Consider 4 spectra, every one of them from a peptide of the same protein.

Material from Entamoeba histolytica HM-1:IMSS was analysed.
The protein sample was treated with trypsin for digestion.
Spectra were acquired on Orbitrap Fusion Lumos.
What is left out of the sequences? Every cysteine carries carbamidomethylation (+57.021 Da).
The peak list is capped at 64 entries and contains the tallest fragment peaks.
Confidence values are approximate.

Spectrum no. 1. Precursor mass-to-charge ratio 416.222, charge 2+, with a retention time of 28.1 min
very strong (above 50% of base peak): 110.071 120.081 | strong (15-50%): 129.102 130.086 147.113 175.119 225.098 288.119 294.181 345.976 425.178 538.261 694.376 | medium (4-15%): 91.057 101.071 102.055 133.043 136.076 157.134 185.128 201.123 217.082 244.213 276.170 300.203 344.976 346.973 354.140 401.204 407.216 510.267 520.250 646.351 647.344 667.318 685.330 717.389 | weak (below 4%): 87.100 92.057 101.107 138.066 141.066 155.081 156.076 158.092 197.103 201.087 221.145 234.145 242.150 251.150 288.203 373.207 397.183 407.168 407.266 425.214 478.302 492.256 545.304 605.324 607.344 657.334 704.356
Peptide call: HSEAIFK - 99%
Assignments: 147.113: y1, 294.181: y2, 407.266: y3, 478.302: y4, 607.344: y5, 694.376: y6, 225.098: b2, 354.140: b3, 425.178: b4, 538.261: b5, 685.330: b6, 129.102: y1-18, 130.086: y1-17, 276.170: y2-18, 407.168: b4-18, 520.250: b5-18, 667.318: b6-18, 197.103: a2, 397.183: a4, 510.267: a5, 657.334: a6, 407.216: p-18^2, 157.134: int(AI-28), 185.128: int(AI), 201.087: int(EA), 217.082: int(SE), 288.119: int(SEA), 401.204: int(SEAI), 101.107: imm. K, 102.055: imm. E, 110.071: imm. H, 120.081: imm. F

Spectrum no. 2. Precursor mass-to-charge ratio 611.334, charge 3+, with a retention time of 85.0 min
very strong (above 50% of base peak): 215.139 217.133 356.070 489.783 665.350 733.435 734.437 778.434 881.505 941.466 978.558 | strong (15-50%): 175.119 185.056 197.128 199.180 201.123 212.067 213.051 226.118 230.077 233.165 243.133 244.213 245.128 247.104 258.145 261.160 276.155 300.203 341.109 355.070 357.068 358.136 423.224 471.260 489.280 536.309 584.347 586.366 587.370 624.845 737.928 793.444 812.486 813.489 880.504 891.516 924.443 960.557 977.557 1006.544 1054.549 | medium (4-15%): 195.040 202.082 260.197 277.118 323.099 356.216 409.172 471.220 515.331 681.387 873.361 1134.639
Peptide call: DNQLLNKDILELFEK - 99%
Assignments: 276.155: y2, 423.224: y3, 536.309: y4, 665.350: y5, 778.434: y6, 891.516: y7, 1006.544: y8, 1134.639: y9, 624.845: y10^2, 681.387: y11^2, 737.928: y12^2, 230.077: b2, 358.136: b3, 471.220: b4, 941.466: b8, 1054.549: b9, 258.145: y2-18, 793.444: y13-17^2, 212.067: b2-18, 213.051: b2-17, 341.109: b3-17, 924.443: b8-17, 202.082: a2, 356.216: int(ILE)
Apparently also in the isolation window: ELPFFANIIR/2 at m/z 610.35, with 175.119: y1, 243.133: b2, 515.331: y4, 586.366: y5, 733.435: y6, 880.504: y7, 977.557: y8

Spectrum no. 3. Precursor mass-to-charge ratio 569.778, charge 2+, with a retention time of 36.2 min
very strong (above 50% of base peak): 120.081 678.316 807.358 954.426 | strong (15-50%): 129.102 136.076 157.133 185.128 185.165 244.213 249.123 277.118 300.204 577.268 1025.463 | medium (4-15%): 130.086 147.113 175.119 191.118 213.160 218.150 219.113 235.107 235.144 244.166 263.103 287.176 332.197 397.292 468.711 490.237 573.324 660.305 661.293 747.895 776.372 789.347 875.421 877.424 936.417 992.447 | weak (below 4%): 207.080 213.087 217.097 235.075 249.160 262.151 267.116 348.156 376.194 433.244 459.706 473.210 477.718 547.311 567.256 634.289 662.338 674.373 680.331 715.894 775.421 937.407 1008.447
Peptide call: IAFETSNNSR - 99%
Assignments: 175.119: y1, 262.151: y2, 376.194: y3, 490.237: y4, 577.268: y5, 678.316: y6, 807.358: y7, 954.426: y8, 477.718: y8^2, 1025.463: y9, 185.128: b2, 332.197: b3, 473.210: y4-17, 660.305: y6-18, 661.293: y6-17, 789.347: y7-18, 936.417: y8-18, 937.407: y8-17, 468.711: y8-18^2, 1008.447: y9-17, 157.133: a2, 191.118: int(AF-28), 219.113: int(AF), 249.123: int(FE-28), 277.118: int(FE), 348.156: int(AFE), 120.081: imm. F

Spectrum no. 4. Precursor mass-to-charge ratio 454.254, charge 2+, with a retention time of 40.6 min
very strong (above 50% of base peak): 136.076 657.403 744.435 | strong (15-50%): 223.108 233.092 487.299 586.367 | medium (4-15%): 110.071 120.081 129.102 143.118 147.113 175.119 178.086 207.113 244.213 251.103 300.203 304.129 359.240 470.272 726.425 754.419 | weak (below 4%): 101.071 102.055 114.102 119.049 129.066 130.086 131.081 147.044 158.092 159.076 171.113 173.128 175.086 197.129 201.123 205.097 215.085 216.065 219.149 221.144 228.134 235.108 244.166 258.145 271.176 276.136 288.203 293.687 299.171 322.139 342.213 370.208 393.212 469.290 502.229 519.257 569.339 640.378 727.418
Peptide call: YSAVQALR - 99%
Assignments: 175.119: y1, 288.203: y2, 359.240: y3, 487.299: y4, 586.367: y5, 293.687: y5^2, 657.403: y6, 744.435: y7, 251.103: b2, 322.139: b3, 158.092: y1-17, 271.176: y2-17, 342.213: y3-17, 469.290: y4-18, 470.272: y4-17, 569.339: y5-17, 640.378: y6-17, 726.425: y7-18, 233.092: b2-18, 304.129: b3-18, 223.108: a2, 131.081: int(SA-28), 143.118: int(AV-28), 159.076: int(SA), 171.113: int(AV), 228.134: int(VQ), 258.145: int(SAV), 299.171: int(AVQ), 370.208: int(AVQA), 101.071: imm. Q, 136.076: imm. Y

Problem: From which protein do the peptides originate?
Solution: Uncharacterized protein (EHI_105170, C4M122).

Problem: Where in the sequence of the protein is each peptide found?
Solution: HSEAIFK (217-223), IAFETSNNSR (330-339), YSAVQALR (431-438), DNQLLNKDILELFEK (566-580).

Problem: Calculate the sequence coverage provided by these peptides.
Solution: The coverage comes to 40 of 586 residues, or 7%.